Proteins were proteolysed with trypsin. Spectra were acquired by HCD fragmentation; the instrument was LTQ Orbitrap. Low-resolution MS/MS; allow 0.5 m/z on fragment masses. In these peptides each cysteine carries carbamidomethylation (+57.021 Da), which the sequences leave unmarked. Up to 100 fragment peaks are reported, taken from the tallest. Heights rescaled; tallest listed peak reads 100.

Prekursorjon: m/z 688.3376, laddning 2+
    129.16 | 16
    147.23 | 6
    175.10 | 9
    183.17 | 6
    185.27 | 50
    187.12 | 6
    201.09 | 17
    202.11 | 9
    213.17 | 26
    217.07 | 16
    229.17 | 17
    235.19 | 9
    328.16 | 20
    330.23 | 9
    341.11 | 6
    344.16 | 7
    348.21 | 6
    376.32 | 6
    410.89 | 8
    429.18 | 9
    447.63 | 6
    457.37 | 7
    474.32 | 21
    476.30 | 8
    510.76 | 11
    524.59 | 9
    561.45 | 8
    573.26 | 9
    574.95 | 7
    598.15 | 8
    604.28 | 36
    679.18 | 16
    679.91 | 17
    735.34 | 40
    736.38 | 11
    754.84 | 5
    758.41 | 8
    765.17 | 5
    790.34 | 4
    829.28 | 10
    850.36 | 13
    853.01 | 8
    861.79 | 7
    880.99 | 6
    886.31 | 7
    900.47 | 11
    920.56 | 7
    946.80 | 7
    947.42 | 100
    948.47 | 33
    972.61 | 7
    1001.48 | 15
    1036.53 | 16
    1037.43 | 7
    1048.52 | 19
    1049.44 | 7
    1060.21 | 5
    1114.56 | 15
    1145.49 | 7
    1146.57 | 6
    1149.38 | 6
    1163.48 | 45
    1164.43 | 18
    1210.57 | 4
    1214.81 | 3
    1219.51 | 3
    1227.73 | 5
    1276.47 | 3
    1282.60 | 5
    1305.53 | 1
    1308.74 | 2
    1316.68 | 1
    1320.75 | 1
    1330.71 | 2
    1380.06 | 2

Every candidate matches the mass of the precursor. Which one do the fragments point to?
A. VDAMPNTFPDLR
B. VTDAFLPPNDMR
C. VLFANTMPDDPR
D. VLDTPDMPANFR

VLDTPDMPANFR, choice D. b and y ions matched in the spectrum: 2 for A, 4 for B, 4 for C and 13 for D.

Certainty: firm
Fragment matches:
175.10  y1
185.27  a2
213.17  b2
328.16  b3
429.18  b4
474.32  y8 2+
524.59  y9 2+
573.26  y10-H2O 2+
604.28  y5
679.18  precursor-H2O 2+
735.34  y6
736.38  y6 M+1
850.36  y7
947.42  y8
948.47  y8 M+1
1036.53  b10-H2O
1048.52  y9
1049.44  y9 M+1
1145.49  y10-H2O
1163.48  y10
1164.43  y10 M+1
1276.47  y11